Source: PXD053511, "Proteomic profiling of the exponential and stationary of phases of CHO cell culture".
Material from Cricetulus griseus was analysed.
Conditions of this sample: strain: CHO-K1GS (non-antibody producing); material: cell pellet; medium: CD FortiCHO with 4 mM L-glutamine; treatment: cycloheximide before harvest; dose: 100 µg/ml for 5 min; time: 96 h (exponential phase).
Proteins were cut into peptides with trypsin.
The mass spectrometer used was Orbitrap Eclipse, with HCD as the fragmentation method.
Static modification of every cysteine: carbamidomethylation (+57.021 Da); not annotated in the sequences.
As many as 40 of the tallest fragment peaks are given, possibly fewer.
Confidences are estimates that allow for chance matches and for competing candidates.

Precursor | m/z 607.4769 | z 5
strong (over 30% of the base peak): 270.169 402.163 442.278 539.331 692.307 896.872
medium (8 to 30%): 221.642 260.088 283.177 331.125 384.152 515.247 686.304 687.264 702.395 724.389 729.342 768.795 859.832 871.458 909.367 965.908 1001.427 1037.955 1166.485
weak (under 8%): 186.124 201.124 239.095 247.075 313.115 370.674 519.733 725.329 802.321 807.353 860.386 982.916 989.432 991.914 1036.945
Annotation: 186.12 = GK internal; 221.64 = y4^2+; 247.08 = DM internal; 260.09 = b3; 270.17 = y5^2+; 283.18 = PGK internal; 313.12 = b4-H2O; 331.13 = b4; 384.15 = b5-H2O; 402.16 = b5; 442.28 = y4; 515.25 = b6; 539.33 = y5; 692.31 = y18^3+; 702.40 = y6; 725.33 = y19^3+; 729.34 = b8; 807.35 = y21^3+; 860.39 = b9; 896.87 = y15^2+; 982.92 = b19-H2O^2+; 989.43 = y17^2+; 991.91 = b19^2+; 1037.96 = y18^2+; 1166.49 = b22^2+
Possible identities:
- SGDAAIVDMVPGKPMCVESFSDYPPLGR with a calcium ion in place of two protons (+37.947 Da) (unlocalised) [high]
Neutral mass: 3032.348 Da